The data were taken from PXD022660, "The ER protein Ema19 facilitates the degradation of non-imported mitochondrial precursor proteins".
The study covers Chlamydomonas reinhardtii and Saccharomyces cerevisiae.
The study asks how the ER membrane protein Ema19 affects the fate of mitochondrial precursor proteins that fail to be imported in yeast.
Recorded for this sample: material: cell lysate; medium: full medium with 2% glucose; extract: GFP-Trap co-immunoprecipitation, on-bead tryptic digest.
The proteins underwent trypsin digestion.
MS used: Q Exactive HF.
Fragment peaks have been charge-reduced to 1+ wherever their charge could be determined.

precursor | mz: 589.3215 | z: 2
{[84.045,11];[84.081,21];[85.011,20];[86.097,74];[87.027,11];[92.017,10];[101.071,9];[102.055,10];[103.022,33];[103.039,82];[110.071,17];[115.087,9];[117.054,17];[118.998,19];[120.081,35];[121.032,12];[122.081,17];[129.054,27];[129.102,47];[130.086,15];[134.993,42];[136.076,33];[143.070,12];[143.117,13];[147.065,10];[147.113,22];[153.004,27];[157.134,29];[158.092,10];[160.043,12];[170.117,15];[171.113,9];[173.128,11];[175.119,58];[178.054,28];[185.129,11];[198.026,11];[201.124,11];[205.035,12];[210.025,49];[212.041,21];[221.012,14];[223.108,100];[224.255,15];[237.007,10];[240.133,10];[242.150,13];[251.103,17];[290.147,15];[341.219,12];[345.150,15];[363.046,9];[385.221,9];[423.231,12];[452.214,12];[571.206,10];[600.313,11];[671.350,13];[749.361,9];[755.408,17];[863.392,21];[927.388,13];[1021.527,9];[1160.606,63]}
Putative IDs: {"RVEQIETFR": "95%"}
PTMs: none; Calculated monoisotopic mass: 1176.6251 Da; Error: +2.8 ppm; Stretches of unproven order: V2-E3, Q4-E6, T7-F8
Peak identities: {"imm(E-H2O)": 84.05, "imm(L/I)": 86.10, "imm(Q)": 101.07, "imm(E)": 102.06, "imm(F)": 120.08, "y1-NH3": 158.09, "y1": 175.12, "b3": 385.22, "y3": 423.23, "b6": 755.41, "y8": 1021.53}